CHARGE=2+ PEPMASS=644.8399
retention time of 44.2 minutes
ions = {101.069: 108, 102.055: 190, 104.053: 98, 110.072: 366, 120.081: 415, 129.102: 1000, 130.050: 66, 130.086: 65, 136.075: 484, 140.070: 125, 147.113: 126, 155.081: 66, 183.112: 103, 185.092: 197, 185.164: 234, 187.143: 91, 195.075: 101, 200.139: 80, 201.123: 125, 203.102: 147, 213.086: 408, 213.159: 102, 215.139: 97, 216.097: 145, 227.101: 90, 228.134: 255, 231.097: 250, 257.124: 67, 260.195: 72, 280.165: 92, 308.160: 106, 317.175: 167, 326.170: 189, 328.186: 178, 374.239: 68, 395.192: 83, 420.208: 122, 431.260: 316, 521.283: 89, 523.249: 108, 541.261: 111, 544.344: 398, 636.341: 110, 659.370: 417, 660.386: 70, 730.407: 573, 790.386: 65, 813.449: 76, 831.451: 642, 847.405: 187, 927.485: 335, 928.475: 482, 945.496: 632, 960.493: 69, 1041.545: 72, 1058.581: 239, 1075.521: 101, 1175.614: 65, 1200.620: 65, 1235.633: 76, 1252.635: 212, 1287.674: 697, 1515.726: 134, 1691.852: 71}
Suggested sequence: ETLNTADLGNLK, 0.99
Mods: none
Formula: C54H93N15O21
Precursor error: -1.4 ppm
Share of listed intensity explained: 57%
Bond coverage: 10 of 11
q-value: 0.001
Measured neutral mass: 1287.665 Da
Order not shown by the fragments: E1-T2
Assignments: 102.06 (a1), 129.10 (y1-18), 130.09 (y1-17), 147.11 (y1), 187.14 (TL-28 internal), 200.14 (LN-28 internal), 203.10 (a2), 213.09 (b2-18), 215.14 (TL internal), 216.10 (NT internal), 228.13 (LN internal), 231.10 (b2), 260.20 (y2), 326.17 (b3-18), 374.24 (y3), 431.26 (y4), 521.28 (y10-17(2+)), 541.26 (b5-18), 544.34 (y5), 659.37 (y6), 730.41 (y7), 813.45 (y8-18), 831.45 (y8), 927.49 (y9-18), 928.48 (y9-17), 945.50 (y9), 1058.58 (y10)

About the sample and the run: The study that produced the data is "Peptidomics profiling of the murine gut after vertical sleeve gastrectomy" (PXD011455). Organism of origin: Mus musculus. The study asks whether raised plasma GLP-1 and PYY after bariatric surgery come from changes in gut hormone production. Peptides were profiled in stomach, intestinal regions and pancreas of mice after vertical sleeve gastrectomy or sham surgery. Experimental condition: extract: 80% acetonitrile supernatant, HLB solid phase extraction, reduced and alkylated peptides. The peptides under study were measured in the absence of a protease digestion step. Acquisition was done on Q Exactive.